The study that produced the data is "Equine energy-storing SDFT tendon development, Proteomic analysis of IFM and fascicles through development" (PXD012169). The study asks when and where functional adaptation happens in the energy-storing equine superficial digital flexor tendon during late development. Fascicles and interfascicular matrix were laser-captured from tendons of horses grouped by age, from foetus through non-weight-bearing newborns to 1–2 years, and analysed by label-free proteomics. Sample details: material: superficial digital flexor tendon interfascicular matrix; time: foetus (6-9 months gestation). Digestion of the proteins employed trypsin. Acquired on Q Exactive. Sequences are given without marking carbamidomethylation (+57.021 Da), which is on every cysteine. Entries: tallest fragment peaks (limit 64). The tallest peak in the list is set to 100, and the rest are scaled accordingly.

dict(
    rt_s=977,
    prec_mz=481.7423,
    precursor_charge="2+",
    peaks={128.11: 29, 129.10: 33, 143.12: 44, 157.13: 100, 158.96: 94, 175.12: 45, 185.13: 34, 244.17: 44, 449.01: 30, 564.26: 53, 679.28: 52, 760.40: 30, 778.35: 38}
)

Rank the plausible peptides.
* ALVDGCATR: very strong, 99%

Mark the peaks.
157.13 a(2)+ | 175.12 y(1)+ | 185.13 b(2)+ | 564.26 y(5)+ | 679.28 y(6)+ | 778.35 y(7)+

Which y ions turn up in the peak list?
y1, y5, y6 and y7.

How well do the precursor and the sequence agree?
The m/z should be 481.7398 in theory, so the error is +5.1 ppm.

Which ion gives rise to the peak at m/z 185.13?
Ion: b(2)+. m/z: 185.13. Corresponds to the first 2 residues (AL), charge 1+.